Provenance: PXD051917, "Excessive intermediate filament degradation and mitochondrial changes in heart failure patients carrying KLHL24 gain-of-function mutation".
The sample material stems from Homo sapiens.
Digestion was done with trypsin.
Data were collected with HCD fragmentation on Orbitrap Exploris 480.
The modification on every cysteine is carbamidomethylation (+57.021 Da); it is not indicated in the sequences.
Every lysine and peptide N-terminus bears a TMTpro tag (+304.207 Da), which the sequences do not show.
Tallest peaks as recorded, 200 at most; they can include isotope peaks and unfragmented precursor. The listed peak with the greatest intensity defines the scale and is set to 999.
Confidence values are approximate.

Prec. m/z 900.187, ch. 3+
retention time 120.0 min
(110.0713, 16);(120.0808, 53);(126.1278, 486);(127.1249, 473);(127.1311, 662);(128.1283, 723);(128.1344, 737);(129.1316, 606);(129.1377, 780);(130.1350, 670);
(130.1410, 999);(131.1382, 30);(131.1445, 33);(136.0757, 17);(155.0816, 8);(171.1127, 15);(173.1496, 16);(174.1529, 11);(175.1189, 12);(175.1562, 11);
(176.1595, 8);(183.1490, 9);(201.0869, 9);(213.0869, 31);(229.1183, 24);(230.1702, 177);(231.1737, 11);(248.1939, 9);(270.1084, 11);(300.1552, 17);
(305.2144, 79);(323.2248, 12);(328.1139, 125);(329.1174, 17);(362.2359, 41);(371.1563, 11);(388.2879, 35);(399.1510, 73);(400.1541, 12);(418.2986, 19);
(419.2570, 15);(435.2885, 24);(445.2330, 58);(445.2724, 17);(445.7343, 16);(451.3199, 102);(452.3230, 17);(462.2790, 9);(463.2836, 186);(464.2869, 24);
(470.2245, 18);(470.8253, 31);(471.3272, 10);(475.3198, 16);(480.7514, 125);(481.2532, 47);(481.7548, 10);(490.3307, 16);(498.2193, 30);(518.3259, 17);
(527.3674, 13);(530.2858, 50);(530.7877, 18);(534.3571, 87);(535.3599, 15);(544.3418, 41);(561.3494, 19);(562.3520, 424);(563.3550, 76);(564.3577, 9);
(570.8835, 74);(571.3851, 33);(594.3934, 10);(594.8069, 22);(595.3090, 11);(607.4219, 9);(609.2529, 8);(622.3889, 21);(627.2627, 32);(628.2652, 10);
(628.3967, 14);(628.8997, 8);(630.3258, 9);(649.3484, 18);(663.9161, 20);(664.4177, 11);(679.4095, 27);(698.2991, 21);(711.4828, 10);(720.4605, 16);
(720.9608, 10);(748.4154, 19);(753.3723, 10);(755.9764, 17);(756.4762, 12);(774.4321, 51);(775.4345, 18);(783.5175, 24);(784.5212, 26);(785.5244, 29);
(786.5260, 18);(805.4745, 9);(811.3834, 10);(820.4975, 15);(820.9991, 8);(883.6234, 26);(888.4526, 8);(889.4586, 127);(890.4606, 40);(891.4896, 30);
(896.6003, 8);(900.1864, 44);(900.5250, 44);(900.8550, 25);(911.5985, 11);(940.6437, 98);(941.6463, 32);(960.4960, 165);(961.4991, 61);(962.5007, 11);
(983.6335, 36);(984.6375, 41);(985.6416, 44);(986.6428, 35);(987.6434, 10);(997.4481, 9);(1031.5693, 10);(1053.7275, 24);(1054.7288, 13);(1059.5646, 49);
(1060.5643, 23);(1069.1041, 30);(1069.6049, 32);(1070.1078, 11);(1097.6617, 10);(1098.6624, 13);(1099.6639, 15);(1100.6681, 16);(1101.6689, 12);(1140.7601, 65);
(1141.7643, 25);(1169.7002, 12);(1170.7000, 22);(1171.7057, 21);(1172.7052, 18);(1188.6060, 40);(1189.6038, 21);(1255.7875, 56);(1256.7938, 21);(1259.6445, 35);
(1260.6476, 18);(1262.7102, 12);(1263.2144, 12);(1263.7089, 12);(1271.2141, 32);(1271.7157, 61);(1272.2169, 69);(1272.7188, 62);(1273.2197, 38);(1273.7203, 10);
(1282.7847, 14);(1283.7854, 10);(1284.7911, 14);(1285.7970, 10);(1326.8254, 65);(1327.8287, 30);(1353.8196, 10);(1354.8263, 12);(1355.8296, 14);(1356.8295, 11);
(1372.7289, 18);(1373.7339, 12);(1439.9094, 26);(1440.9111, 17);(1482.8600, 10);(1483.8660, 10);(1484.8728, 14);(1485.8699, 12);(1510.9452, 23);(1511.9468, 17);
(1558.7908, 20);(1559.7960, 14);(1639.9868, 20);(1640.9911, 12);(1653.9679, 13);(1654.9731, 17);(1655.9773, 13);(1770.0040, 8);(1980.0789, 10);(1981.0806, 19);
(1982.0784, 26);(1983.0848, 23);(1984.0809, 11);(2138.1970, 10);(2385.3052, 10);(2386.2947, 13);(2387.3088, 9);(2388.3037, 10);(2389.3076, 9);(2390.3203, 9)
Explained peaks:
451.3199: y1
883.6234: y2
940.6437: y3
470.8253: y3++
1053.7275: y4
527.3674: y4++
1140.7601: y5
570.8835: y5++
1255.7875: y6
628.3967: y6++
1326.8254: y7
663.9161: y7++
1439.9094: y8
720.4605: y8++
1510.9452: y9
755.9764: y9++
1639.9868: y10
820.4975: y10++
1069.1041: y15++
362.2359: b1
463.2836: b2
562.3520: b3
774.4321: b5
889.4586: b6
960.4960: b7
1059.5646: b8
1188.6060: b9
1259.6445: b10
1372.7289: b11
1558.7908: b13
445.2724: b2-H2O
544.3418: b3-H2O
435.2885: a2
534.3571: a3
1031.5693: a8
900.1864: parent+++
171.1127: internal AV
201.0869: internal EA
213.0869: internal PD
229.1183: internal VE
300.1552: internal AVE
328.1139: internal PDD
399.1510: internal PDDA
490.3307: internal GK
498.2193: internal PDDAV
627.2627: internal PDDAVE
305.2144: cleaved tag
126.1278: tag reporter
127.1249: tag reporter
127.1311: tag reporter
128.1283: tag reporter
128.1344: tag reporter
129.1316: tag reporter
129.1377: tag reporter
130.1350: tag reporter
130.1410: tag reporter
131.1382: tag reporter
131.1445: tag reporter
329.1174: internal PDD isotope
400.1541: internal PDDA isotope
452.3230: y1 isotope
464.2869: b2 isotope
471.3272: y3++ isotope
535.3599: a3 isotope
563.3550: b3 isotope
564.3577: b3 2nd isotope
571.3851: y5++ isotope
628.2652: internal PDDAVE isotope
628.8997: y6++ isotope
664.4177: y7++ isotope
720.9608: y8++ isotope
756.4762: y9++ isotope
775.4345: b5 isotope
820.9991: y10++ isotope
890.4606: b6 isotope
900.5250: parent+++ isotope
900.8550: parent+++ 2nd isotope
941.6463: y3 isotope
961.4991: b7 isotope
962.5007: b7 2nd isotope
1054.7288: y4 isotope
1060.5643: b8 isotope
1069.6049: y15++ isotope
1070.1078: y15++ 2nd isotope
1141.7643: y5 isotope
1189.6038: b9 isotope
1256.7938: y6 isotope
1260.6476: b10 isotope
1327.8287: y7 isotope
1373.7339: b11 isotope
1440.9111: y8 isotope
1511.9468: y9 isotope
1559.7960: b13 isotope
1640.9911: y10 isotope
Leading candidate: GTVPDDAVEALADSLGKK, 99%
Chemical formula: C100[13C]21H203N23[15N]6O38
Theoretical neutral mass: 2697.5370 Da
Backbone bonds with an ion: 16 of 17
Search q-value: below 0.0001
Precursor neutral mass: 2697.539 Da